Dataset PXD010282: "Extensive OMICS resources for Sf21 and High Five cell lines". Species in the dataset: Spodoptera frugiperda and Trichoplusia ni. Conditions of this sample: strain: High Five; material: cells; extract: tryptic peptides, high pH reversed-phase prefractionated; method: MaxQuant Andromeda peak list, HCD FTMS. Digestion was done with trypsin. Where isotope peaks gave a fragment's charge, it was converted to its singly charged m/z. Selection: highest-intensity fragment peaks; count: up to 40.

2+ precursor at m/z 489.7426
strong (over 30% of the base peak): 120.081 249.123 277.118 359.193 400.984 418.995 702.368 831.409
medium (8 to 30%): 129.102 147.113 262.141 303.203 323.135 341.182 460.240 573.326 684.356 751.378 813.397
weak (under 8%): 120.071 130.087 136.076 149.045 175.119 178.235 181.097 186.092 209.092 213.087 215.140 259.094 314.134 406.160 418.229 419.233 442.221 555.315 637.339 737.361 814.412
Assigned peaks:
- y1 +K, 147.113
- y2 +D, 262.141
- y3 +P, 359.193
- y4 +T, 460.240
- y5 +L, 573.326
- y6 +E, 702.368
- y7 +E, 831.409
- b2 +FE, 277.118
- b3 +E, 406.160
- y1-H2O, 129.102
- y1-NH3, 130.087
- y3-H2O, 341.182
- y5-H2O, 555.315
- y6-H2O, 684.356
- y7-H2O, 813.397
- a2, 249.123
- internal PD, 213.087
- internal LT, 215.140
- internal EE, 259.094
- internal TPD, 314.134
- Imm-F, 120.081
Top candidate: FEELTPDK [99%]
Modifications: none; Molecular formula: C44H67N9O16; Theoretical neutral mass: 977.4706 Da; Error: +0.1 ppm; Matched intensity: 74%; Cleavages seen: 7 of 7; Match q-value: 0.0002; Precursor neutral mass: 977.471 Da; Order not fixed by the main ion series: none